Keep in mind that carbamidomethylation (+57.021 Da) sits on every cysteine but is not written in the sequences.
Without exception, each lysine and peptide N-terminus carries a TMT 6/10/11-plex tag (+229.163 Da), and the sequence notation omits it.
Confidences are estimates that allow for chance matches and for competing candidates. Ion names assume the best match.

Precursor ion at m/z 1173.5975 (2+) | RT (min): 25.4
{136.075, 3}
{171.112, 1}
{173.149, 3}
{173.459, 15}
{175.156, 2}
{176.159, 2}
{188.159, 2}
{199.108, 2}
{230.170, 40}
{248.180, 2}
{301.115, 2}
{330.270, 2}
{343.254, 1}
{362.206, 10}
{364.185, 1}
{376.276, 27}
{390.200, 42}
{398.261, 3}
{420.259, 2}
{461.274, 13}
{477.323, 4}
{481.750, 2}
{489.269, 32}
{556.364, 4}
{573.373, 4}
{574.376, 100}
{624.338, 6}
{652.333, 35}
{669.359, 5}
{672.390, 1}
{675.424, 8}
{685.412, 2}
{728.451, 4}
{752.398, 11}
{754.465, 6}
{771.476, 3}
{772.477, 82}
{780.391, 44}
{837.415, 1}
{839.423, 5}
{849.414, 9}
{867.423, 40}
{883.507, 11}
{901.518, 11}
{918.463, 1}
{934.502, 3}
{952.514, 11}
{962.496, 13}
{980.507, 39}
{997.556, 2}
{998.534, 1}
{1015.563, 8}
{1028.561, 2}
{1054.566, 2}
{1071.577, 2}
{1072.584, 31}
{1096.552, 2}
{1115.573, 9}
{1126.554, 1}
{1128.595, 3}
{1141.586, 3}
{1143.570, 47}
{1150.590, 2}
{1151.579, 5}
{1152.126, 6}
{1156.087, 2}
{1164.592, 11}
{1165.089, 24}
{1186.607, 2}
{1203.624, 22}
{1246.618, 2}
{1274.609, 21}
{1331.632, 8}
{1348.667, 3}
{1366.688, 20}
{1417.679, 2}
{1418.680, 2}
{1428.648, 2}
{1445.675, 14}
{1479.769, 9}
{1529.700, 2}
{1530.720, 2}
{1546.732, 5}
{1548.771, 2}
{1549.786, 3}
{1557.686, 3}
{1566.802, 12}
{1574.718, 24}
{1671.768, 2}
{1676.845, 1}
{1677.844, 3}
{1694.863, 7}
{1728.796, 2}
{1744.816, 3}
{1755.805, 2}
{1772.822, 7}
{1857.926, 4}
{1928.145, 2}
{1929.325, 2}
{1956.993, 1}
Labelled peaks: 376.276 is y1; 477.323 is y2; 574.376 is y3; 675.424 is y4; 772.477 is y5; 901.518 is y6; 1015.563 is y7; 1072.584 is y8; 1203.624 is y9; 1366.688 is y10; 1479.769 is y11; 1566.802 is y12; 1694.863 is y13; 1857.926 is y14; 1956.993 is y15; 390.200 is b1; 489.269 is b2; 652.333 is b3; 780.391 is b4; 867.423 is b5; 980.507 is b6; 1143.570 is b7; 1274.609 is b8; 1331.632 is b9; 1445.675 is b10; 1574.718 is b11; 1671.768 is b12; 1772.822 is b13; 556.364 is y3-H2O; 754.465 is y5-H2O; 883.507 is y6-H2O; 997.556 is y7-H2O; 998.534 is y7-NH3; 1054.566 is y8-H2O; 1186.607 is y9-NH3; 1348.667 is y10-H2O; 1549.786 is y12-NH3; 1676.845 is y13-H2O; 1677.844 is y13-NH3; 839.423 is y13-NH3^2; 849.414 is b5-H2O; 962.496 is b6-H2O; 1126.554 is b7-NH3; 1428.648 is b10-NH3; 1557.686 is b11-NH3; 1755.805 is b13-NH3; 362.206 is a1; 461.274 is a2; 624.338 is a3; 752.398 is a4; 952.514 is a6; 1115.573 is a7; 1246.618 is a8; 1417.679 is a10; 1546.732 is a11; 1744.816 is a13; 1164.592 is precursor-H2O^2; 1165.089 is precursor-NH3^2; 171.112 is internal PT-CO; 199.108 is internal PT; 301.115 is internal GNE; 364.185 is internal SLY; 136.075 is imm(Y); 230.170 is whole tag; 1418.680 is a10+i
Possible identities:
1) CVYQSLYMGNEPTPTK, probability 0.99
Mods: only the fixed ones; Formula: C98[13C]8H166N22[15N]2O31S2; Calculated mass: 2345.1801 Da; Mass error: +0.1 ppm; Share of listed intensity explained: 91%; Cleavages seen: 15 of 15; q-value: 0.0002; Precursor neutral mass: 2345.180 Da; Residues whose order the peaks leave open: none

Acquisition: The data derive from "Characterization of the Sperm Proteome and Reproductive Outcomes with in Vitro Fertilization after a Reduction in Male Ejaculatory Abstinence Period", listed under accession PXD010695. The sample derives from Homo sapiens. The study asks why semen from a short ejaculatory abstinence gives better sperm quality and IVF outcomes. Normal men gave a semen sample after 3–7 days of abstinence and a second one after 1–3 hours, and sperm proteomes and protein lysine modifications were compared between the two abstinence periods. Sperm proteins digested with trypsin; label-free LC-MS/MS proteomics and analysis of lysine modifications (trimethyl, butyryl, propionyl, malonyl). Conditions of this sample: material: sperm from semen; clinical group: normal. The peptides result from digestion with trypsin. Spectra were acquired by HCD fragmentation; the instrument was Orbitrap Fusion.